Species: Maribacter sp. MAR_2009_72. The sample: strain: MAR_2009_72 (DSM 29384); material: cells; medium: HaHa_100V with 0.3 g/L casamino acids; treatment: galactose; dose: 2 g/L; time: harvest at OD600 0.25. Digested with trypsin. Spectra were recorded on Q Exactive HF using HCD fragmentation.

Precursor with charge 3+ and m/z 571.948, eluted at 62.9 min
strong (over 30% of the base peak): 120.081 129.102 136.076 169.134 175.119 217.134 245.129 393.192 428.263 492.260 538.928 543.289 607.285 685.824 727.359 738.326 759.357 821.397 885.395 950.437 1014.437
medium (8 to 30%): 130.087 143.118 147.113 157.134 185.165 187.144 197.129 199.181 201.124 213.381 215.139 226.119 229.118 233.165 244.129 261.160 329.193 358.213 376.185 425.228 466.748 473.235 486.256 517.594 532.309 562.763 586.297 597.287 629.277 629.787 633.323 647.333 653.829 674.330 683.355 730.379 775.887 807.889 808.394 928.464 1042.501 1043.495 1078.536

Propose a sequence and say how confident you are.
VPFLDKEFMDVAM[+15.9949]R
Confidence in the match: 99%

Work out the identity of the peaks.
120.081 [imm F], 169.134 [a(2)], 175.119 [y(1)], 197.129 [b(2)], 329.193 [y(3)-CH4SO], 358.213 [int(PFL)], 376.185 [int(FLD)], 393.192 [y(3)], 428.263 [y(4)-CH4SO], 473.235 [int(PFLD)], 486.256 [int(LDKE)], 492.260 [y(4)], 538.928 [y(13)+++], 543.289 [y(5)-CH4SO], 562.763 [y(9)-H2O++], 597.287 [y(10)-CH4SO++], 607.285 [y(5)], 629.277 [y(10)++], 653.829 [y(11)-CH4SO++], 674.330 [y(6)-CH4SO], 685.824 [y(11)++], 727.359 [y(12)-CH4SO++], 730.379 [int(PFLDKE)], 738.326 [y(6)], 759.357 [y(12)++], 775.887 [y(13)-CH4SO++], 807.889 [y(13)++], 808.394 [y(13)++ M+1], 821.397 [y(7)-CH4SO], 885.395 [y(7)], 950.437 [y(8)-CH4SO], 1014.437 [y(8)], 1078.536 [y(9)-CH4SO]